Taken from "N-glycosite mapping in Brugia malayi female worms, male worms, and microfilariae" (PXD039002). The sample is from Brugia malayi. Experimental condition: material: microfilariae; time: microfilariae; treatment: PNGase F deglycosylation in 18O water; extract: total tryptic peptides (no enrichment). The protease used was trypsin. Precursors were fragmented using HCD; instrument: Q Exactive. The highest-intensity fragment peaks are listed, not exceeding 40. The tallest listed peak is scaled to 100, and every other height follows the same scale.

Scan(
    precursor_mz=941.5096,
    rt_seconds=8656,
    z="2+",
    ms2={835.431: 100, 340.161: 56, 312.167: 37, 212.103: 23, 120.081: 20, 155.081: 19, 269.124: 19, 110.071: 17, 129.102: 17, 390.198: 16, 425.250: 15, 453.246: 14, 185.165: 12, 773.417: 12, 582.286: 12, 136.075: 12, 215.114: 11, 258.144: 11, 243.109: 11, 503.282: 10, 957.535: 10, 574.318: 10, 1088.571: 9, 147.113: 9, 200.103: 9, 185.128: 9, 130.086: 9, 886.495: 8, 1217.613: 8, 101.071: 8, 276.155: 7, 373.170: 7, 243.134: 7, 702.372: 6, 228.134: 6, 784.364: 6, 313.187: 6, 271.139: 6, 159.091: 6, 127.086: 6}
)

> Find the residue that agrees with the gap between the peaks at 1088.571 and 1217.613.
The spacing of 129.042 matches glutamate (E), whose residue mass is 129.043.

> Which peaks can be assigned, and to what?
147.11	y1 +K
276.16	y2 +E
390.20	y3 +N
503.28	y4 +L
574.32	y5 +A
702.37	y6 +Q
773.42	y7 +A
886.50	y8 +L
957.54	y9 +A
1088.57	y10 +M
1217.61	y11 +E
835.43	y17^2
129.10	y1-H2O
130.09	y1-NH3
258.14	y2-H2O
373.17	y3-NH3
185.17	a2
127.09	internal PG-CO
155.08	internal PG
185.13	internal AI
200.10	internal AQ
212.10	internal PGG
228.13	internal LN
243.11	internal GGGA
243.13	internal IE
269.12	internal PGGG
271.14	internal AQA
313.19	internal LAQ
340.16	internal PGGGA
453.25	internal PGGGAI
101.07	Q immonium

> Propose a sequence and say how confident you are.
LVPGGGAIEMALAQALNEK
Confidence in the match: very high, 99%
Competing matches: none

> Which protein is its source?
T-complex protein 1 subunit gamma (bma-cct-3, A0A0K0IYP4), residues 410 to 428.

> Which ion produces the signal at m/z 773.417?
The peak at m/z 773.417 comes from y7, that is, the last 7 residues (AQALNEK), charge 1+.